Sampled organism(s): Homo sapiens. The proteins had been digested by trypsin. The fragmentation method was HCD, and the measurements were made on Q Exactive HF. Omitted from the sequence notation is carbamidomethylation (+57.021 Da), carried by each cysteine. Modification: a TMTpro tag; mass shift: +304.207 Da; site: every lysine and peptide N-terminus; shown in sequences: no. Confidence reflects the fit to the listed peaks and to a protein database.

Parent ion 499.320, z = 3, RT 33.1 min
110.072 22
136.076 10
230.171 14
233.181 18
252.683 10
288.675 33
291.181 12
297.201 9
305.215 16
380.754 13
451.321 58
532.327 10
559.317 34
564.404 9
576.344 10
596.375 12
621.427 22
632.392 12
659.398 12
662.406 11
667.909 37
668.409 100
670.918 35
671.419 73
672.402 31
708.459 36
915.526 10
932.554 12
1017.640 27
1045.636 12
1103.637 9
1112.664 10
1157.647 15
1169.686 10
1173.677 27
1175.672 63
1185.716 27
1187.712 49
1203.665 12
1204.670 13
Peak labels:
* 451.321 = y(1) +K
* 564.404 = y(2) +L
* 621.427 = y(3) +G
* 708.459 = y(4) +S
* 576.344 = b(2) +RD
* 288.675 = b(2)++
* 932.554 = b(6)
* 1045.636 = b(7) +L
* 559.317 = b(2)-NH3
* 671.419 = b(3)-H2O
* 672.402 = b(3)-NH3
* 915.526 = b(6)-NH3
* 1017.640 = a(7)
* 305.215 = whole tag
Possible identities: {"RDIVSGLK": "secure, 99%"}
Modifications: only the fixed ones | Molecular formula: C54[13C]14H120N14[15N]4O18 | Theoretical neutral mass: 1494.9379 Da | Matched intensity: 40% | From protein: Rho GDP-dissociation inhibitor 2 (ARHGDIB, P52566) | Residues: 117-124 | Taxon: Homo sapiens | Residues the ladder does not order: R1-D2, I3-V4